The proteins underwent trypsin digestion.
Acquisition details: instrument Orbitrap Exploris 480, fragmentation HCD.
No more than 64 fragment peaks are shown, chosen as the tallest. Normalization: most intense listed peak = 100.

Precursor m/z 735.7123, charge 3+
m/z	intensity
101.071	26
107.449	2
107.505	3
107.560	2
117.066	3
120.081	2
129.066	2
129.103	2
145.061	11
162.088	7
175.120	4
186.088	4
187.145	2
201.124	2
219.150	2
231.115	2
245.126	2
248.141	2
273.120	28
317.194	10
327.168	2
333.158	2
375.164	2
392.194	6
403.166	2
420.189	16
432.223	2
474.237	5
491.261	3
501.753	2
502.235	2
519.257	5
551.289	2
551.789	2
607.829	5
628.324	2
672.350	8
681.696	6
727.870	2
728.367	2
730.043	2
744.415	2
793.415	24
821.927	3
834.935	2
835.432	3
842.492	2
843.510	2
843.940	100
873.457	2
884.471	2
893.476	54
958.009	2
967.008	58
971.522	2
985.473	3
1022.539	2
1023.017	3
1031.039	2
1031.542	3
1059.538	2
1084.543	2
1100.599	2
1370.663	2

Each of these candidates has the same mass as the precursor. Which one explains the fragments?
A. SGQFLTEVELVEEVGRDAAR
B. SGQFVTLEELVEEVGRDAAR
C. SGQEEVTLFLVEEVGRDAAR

B, namely SGQFVTLEELVEEVGRDAAR. A count of matched b and y ions gives 16 for A, 18 for B and 13 for C.

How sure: 99%
Labelled peaks: y1+ = 175.120 | y3+ = 317.194 | y4+ = 432.223 | y7+ = 744.415 | y8+ = 873.457 | y9++ = 501.753 | y10++ = 551.289 | y11++ = 607.829 | y12++ = 672.350 | y14++ = 793.415 | y15++ = 843.940 | y16++ = 893.476 | y17++ = 967.008 | y18++ = 1031.039 | b2+ = 145.061 | b3+ = 273.120 | b4+ = 420.189 | b5+ = 519.257 | y6-NH3+ = 628.324 | y9-NH3+ = 985.473 | y10-NH3+ = 1084.543 | y13-H2O++ = 727.870 | y13-NH3++ = 728.367 | y15-H2O++ = 834.935 | y15-NH3++ = 835.432 | y16-H2O++ = 884.471 | y17-H2O++ = 958.009 | b4-NH3+ = 403.166 | b5-NH3+ = 502.235 | a2+ = 117.066 | a3+ = 245.126 | a4+ = 392.194 | a5+ = 491.261 | prec-NH3+++ = 730.043 | int GQ = 186.088 | int VT = 201.124 | int GQF = 333.158 | immonium Q = 101.071 | immonium F = 120.081 | y10++ isotope = 551.789 | y18++ isotope = 1031.542